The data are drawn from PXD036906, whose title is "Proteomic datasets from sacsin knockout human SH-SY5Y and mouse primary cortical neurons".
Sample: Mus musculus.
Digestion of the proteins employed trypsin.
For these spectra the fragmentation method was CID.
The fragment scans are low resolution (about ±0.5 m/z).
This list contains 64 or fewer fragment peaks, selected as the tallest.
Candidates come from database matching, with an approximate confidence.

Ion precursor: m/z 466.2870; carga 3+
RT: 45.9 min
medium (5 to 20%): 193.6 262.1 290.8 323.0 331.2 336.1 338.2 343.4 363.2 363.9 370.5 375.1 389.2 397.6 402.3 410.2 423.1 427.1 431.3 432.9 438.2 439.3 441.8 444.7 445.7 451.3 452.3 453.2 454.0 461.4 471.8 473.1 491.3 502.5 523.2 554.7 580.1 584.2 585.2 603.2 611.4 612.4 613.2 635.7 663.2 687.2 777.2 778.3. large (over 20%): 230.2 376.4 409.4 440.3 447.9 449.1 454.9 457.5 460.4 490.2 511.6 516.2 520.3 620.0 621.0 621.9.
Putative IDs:
1) [TMT6plex]-RFFNLNK[TMT6plex], 0.95
PTMs: a TMT 6/10/11-plex tag on the N-terminus and a TMT 6/10/11-plex tag on K7
Elemental formula: C60[13C]8H107N15[15N]2O14
Share of listed intensity explained: 27%
Organism: Mus musculus
Observed mass: 1395.839 Da
Peaks accounted for:
193.6  b1++
376.4  y1
397.6  b4++
432.9  y5++
460.4  parent-H2O+++
490.2  y2
491.3  y2 13C
511.6  b6++
516.2  b2-NH3
603.2  y3
663.2  b3-NH3